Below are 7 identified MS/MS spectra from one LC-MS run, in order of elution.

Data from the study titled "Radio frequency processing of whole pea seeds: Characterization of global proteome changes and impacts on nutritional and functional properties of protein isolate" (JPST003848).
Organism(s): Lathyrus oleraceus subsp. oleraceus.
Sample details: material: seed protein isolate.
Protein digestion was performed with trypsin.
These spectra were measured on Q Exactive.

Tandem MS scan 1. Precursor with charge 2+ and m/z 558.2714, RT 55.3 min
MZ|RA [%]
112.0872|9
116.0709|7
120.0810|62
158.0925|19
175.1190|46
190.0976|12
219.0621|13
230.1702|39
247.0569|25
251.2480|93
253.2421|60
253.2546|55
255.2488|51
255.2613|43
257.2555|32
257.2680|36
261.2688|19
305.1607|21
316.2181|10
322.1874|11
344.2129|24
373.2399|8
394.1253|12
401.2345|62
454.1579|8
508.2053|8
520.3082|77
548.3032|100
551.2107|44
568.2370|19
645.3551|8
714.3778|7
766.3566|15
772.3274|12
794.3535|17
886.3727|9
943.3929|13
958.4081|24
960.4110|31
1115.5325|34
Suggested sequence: [+229.1629]-NGFPC[+45.9877]FR - 0.90
Fragment assignments: 112.09 (R-NH3 immonium) | 120.08 (F immonium) | 158.09 (y1-NH3) | 175.12 (y1) | 219.06 (int. PC[+45.9877]-CO) | 230.17 (cleaved tag) | 247.06 (int. PC[+45.9877]) | 305.16 (y2-NH3) | 316.22 (a1) | 322.19 (y2) | 344.21 (b1) | 373.24 (a2) | 394.13 (int. FPC[+45.9877]) | 401.23 (b2) | 454.16 (y3-NH3) | 520.31 (a3) | 548.30 (b3) | 551.21 (y4-NH3) | 568.24 (y4) | 645.36 (b4) | 766.36 (a5) | 772.33 (y6) | 794.35 (b5) | 1115.53 (precursor)

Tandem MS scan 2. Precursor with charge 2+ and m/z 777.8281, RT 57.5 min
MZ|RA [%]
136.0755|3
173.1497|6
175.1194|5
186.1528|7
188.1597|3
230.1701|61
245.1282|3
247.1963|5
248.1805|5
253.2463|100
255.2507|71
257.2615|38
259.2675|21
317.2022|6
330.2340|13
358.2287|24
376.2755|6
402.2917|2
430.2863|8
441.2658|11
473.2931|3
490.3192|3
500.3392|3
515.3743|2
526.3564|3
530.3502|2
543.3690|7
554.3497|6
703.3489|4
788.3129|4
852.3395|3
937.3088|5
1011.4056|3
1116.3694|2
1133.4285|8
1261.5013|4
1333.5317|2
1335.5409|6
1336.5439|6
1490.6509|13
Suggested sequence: [+229.1629]-QM[+15.9949]IC[+45.9877]C[+45.9877]C[+45.9877]NK[+229.1629] - 0.90
Fragment assignments: 230.17 (cleaved tag) | 330.23 (a1) | 358.23 (b1) | 376.28 (y1) | 441.27 (b2-CH4SO) | 473.29 (y2-NH3) | 490.32 (y2) | 554.35 (b3-CH4SO) | 703.35 (b4-CH4SO) | 788.31 (y4) | 852.34 (b5-CH4SO) | 937.31 (y5) | 1133.43 (y7-CH4SO)

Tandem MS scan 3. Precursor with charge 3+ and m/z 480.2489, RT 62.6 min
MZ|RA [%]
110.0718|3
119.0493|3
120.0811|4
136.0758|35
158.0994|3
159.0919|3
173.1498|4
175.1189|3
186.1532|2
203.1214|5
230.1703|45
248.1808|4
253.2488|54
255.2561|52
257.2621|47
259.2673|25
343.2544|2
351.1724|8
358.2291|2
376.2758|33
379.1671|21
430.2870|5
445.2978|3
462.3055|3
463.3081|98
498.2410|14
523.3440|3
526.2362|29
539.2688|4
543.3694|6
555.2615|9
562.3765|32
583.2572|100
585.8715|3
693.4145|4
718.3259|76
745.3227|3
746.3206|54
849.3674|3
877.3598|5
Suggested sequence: [+229.1629]-C[+45.9877]FGYMVSK[+229.1629] - 0.90
Fragment assignments: 120.08 (F immonium) | 136.08 (Y immonium) | 230.17 (cleaved tag) | 351.17 (a1) | 376.28 (y1) | 379.17 (b1) | 445.30 (y2-H2O) | 463.31 (y2) | 498.24 (a2) | 526.24 (b2) | 555.26 (a3) | 562.38 (y3) | 583.26 (b3) | 693.41 (y4) | 718.33 (a4) | 746.32 (b4) | 849.37 (a5) | 877.36 (b5)

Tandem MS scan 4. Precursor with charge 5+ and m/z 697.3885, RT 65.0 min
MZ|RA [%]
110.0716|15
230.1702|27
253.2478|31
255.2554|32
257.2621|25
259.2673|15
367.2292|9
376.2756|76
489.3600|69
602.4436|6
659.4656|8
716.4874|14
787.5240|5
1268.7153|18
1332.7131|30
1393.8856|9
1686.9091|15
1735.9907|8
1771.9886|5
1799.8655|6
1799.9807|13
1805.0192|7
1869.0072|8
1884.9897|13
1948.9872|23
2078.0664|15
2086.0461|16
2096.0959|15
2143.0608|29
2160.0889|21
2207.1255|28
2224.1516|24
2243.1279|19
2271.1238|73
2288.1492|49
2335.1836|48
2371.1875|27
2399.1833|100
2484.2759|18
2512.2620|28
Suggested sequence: [+229.1629]-HFM[+15.9949]EANK[+229.1629]PVASIC[+45.9877]HGQQILAAGGLLK[+229.1629] - 0.90
Fragment assignments: 110.07 (H immonium) | 230.17 (cleaved tag) | 367.23 (b1) | 376.28 (y1) | 489.36 (y2) | 602.44 (y3) | 659.47 (y4) | 716.49 (y5) | 787.52 (y6) | 1268.72 (b7-CH4SO) | 1332.71 (b7) | 1686.91 (b11) | 1735.99 (b12-CH4SO) | 1771.99 (a12) | 1799.98 (b12) | 1884.99 (b13-CH4SO) | 1948.99 (b13) | 2086.05 (b14) | 2143.06 (b15) | 2207.13 (b16-CH4SO) | 2243.13 (a16) | 2271.12 (b16) | 2335.18 (b17-CH4SO) | 2371.19 (a17) | 2399.18 (b17) | 2484.28 (a18) | 2512.26 (b18)

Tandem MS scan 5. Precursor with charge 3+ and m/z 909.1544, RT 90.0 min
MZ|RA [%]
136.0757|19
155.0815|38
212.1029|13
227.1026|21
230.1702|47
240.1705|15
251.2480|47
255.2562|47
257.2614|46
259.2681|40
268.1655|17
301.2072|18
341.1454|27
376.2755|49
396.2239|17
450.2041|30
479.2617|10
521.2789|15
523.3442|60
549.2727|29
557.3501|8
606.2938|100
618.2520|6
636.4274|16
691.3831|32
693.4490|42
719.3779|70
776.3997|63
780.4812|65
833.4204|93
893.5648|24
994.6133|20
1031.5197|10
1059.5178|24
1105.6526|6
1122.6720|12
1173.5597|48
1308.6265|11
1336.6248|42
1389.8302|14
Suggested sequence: [+229.1629]-AC[+45.9877]VGIGGPENYPGIQTLSGLFK[+229.1629] - 0.90
Fragment assignments: 136.08 (Y immonium) | 155.08 (int. GP) | 212.10 (int. GGP) | 227.10 (int. PE) | 230.17 (cleaved tag) | 268.17 (int. PGI) | 301.21 (b1) | 341.15 (int. PEN) | 376.28 (y1) | 396.22 (int. PGIQ) | 450.20 (b2) | 521.28 (a3) | 523.34 (y2) | 549.27 (b3) | 606.29 (b4) | 636.43 (y3) | 691.38 (a5) | 693.45 (y4) | 719.38 (b5) | 776.40 (b6) | 780.48 (y5) | 833.42 (b7) | 893.56 (y6) | 994.61 (y7) | 1031.52 (a9) | 1059.52 (b9) | 1105.65 (y8-NH3) | 1122.67 (y8) | 1173.56 (b10) | 1308.63 (a11) | 1336.62 (b11) | 1389.83 (y11)

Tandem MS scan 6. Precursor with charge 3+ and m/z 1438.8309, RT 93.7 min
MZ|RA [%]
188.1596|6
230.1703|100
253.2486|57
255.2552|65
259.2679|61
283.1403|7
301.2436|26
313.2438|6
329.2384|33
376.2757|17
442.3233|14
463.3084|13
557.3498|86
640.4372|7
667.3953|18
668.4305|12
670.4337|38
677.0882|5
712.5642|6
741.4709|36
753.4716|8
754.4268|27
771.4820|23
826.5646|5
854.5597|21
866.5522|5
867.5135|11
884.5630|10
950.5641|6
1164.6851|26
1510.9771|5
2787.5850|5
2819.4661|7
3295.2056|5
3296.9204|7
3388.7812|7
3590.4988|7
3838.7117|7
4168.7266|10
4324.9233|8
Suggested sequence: [+229.1629]-VLDLTIPVNK[+229.1629]PGQLQSFLLSGTQNQPSLLSGFSK[+229.1629] - 0.90
Mods: a TMT 6/10/11-plex tag on the N-terminus, a TMT 6/10/11-plex tag on K10 and a TMT 6/10/11-plex tag on K34
Fragment assignments: 230.17 (cleaved tag) | 283.14 (int. PGQ) | 301.24 (a1) | 329.24 (b1) | 376.28 (y1) | 442.32 (b2) | 463.31 (y2) | 557.35 (b3) | 667.40 (y4) | 668.43 (int. PVNK[+229.1629]) | 670.43 (b4) | 753.47 (b5-H2O) | 754.43 (y5) | 771.48 (b5) | 866.55 (b6-H2O) | 867.51 (y6) | 884.56 (b6) | 1164.69 (y9)

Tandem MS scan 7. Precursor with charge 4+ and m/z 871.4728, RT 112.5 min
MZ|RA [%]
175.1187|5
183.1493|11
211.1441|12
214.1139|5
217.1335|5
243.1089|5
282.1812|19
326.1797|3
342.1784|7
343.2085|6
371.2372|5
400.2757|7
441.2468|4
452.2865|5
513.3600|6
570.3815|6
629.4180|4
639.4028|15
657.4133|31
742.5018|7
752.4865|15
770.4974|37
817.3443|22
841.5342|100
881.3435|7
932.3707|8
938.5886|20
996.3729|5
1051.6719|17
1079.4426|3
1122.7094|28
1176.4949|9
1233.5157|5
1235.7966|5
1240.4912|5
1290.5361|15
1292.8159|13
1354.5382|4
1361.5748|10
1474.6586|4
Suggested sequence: [+229.1629]-GIIGSIAPLAIGLVVGANVLAGGPFDGAC[+45.9877]M[+15.9949]NPAR - 0.90
Fragment assignments: 175.12 (y1) | 183.15 (int. PL-CO) | 211.14 (int. PL) | 243.11 (int. GAN) | 282.18 (int. IAP) | 326.18 (y3-NH3) | 342.18 (int. VGAN) | 343.21 (y3) | 400.28 (b2) | 452.29 (int. PLAIG) | 513.36 (b3) | 570.38 (b4) | 629.42 (a5) | 639.40 (b5-H2O) | 657.41 (b5) | 742.50 (a6) | 752.49 (b6-H2O) | 770.50 (b6) | 817.34 (y8-CH4SO) | 841.53 (b7) | 881.34 (y8) | 932.37 (y9-CH4SO) | 938.59 (b8) | 996.37 (y9) | 1051.67 (b9) | 1079.44 (y10-CH4SO) | 1122.71 (b10) | 1176.49 (y11-CH4SO) | 1233.52 (y12-CH4SO) | 1235.80 (b11) | 1240.49 (y11) | 1290.54 (y13-CH4SO) | 1292.82 (b12) | 1354.54 (y13) | 1361.57 (y14-CH4SO) | 1474.66 (y15-CH4SO)